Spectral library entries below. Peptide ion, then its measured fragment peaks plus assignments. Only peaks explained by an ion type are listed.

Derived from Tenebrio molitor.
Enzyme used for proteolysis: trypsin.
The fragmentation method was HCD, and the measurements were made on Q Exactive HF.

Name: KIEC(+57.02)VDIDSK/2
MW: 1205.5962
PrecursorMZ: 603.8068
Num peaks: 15
129.103 999 y1-H2O
130.086 172 y1-NH3
147.113 302 y1
216.135 57 y2-H2O
234.145 333 y2
343.236 145 a3
349.173 65 y3
371.230 125 b3
462.257 54 y4
577.282 76 y5
745.355 78 b6
836.381 75 y7
965.424 174 y8
973.469 77 b8
1078.510 99 y9
How sure: very strong

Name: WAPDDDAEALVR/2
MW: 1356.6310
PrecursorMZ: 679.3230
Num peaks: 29
159.091 207 immonium W
175.119 208 y1
185.092 182 internal PD-CO
213.087 178 internal PD
230.129 375 a2
257.162 27 y2-NH3
258.123 176 b2
274.187 64 y2
328.113 168 internal PDD
387.271 79 y3
443.141 188 internal PDDD
458.309 289 y4
514.178 57 internal PDDDA
541.760 62 y10-H2O++
550.765 739 y10++
586.287 30 y11++
587.352 220 y5
643.221 42 internal PDDDAE
658.389 465 y6
773.416 294 y7
871.416 19 y8-NH3
888.442 616 y8
985.461 43 y9-H2O
986.443 39 y9-NH3
1003.469 723 y9
1082.513 20 y10-H2O
1083.498 22 y10-NH3
1100.522 999 y10
1171.557 99 y11
How sure: very strong

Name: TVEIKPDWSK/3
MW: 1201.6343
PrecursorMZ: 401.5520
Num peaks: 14
129.102 999 y1-H2O
130.087 164 y1-NH3
147.113 261 y1
159.092 79 immonium W
173.129 958 a2
201.123 194 b2
234.145 93 y2
399.167 86 internal PDW
420.225 155 y3
486.197 56 internal PDWS
492.762 147 y8-H2O++
535.251 46 y4
632.304 485 y5
760.401 105 y6
How sure: very strong

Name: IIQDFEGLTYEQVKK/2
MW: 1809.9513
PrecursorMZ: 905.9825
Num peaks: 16
120.081 535 immonium F
129.102 809 y1-H2O
130.086 242 y1-NH3
136.076 312 immonium Y
147.113 453 y1
199.180 560 a2
227.175 211 b2
357.176 184 internal IQD
485.271 999 internal EQVK
784.388 181 y13-NH3++
794.440 161 y6
895.491 306 y7
1065.603 417 y9
1194.650 236 y10
1341.707 199 y11
1456.740 198 y12
How sure: very strong